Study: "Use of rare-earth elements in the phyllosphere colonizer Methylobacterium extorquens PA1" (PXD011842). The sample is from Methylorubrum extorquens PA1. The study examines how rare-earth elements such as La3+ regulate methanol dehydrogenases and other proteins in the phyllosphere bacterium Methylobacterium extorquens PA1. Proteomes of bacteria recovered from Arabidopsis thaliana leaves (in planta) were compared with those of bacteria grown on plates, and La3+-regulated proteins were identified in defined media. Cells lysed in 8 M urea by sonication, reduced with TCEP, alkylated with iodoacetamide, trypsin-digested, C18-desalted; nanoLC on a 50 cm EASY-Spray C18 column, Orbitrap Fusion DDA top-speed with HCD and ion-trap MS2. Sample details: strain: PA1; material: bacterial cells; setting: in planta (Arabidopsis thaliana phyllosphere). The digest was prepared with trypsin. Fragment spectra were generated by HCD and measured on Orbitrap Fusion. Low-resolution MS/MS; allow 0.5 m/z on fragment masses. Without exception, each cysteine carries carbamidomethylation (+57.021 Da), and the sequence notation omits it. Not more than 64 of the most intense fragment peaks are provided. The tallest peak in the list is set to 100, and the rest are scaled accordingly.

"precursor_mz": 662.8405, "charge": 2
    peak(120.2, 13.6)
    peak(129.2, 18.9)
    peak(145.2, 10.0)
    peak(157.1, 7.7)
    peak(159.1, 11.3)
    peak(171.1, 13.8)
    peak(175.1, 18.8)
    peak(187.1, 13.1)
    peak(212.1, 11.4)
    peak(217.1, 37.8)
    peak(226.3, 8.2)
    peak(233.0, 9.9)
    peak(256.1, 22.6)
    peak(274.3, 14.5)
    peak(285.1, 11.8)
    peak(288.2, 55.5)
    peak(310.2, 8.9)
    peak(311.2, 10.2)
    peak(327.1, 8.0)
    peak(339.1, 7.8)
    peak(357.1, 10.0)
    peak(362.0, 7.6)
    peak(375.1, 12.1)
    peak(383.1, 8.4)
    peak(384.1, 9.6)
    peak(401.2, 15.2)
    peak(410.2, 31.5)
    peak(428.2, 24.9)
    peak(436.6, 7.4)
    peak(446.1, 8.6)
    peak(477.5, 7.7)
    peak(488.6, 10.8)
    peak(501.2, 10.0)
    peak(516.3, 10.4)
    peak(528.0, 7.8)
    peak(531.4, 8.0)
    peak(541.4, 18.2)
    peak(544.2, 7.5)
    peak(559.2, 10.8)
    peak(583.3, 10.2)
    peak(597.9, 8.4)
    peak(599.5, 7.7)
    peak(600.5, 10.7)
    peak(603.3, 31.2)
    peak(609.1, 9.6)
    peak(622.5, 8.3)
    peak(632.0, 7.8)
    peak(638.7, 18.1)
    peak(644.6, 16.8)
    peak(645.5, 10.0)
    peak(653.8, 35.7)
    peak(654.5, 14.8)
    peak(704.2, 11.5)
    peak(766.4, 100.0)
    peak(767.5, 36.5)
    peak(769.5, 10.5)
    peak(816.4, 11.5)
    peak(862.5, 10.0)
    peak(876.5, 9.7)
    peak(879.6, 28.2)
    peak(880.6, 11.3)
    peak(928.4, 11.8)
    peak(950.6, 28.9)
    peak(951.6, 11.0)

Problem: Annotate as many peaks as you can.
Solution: 175.1 = y1+ +R; 288.2 = y2+ +I; 516.3 = y4+ +LD; 603.3 = y5+ +S; 766.4 = y6+ +Y; 879.6 = y7+ +I; 950.6 = y8+ +A; 217.1 = b2+ +TD; 375.1 = b4+ +GT; 446.1 = b5+ +A; 559.2 = b6+ +I; 157.1 = y1-H2O+; 862.5 = y7-NH3+; 256.1 = b3-H2O+; 357.1 = b4-H2O+; 428.2 = b5-H2O+; 541.4 = b6-H2O+; 704.2 = b7-H2O+; 531.4 = a6+; 653.8 = p-H2O++; 767.5 = y6+ 13C; 880.6 = y7+ 13C; 951.6 = y8+ 13C

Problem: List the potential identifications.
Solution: TDGTAIYSLDIR, probability 99%

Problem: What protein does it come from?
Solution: Xanthine dehydrogenase family protein molybdopterin-binding subunit (KEC54_04570, A0AAX3WJ36), residues 216 to 227; number of other genes with the same peptide: 1.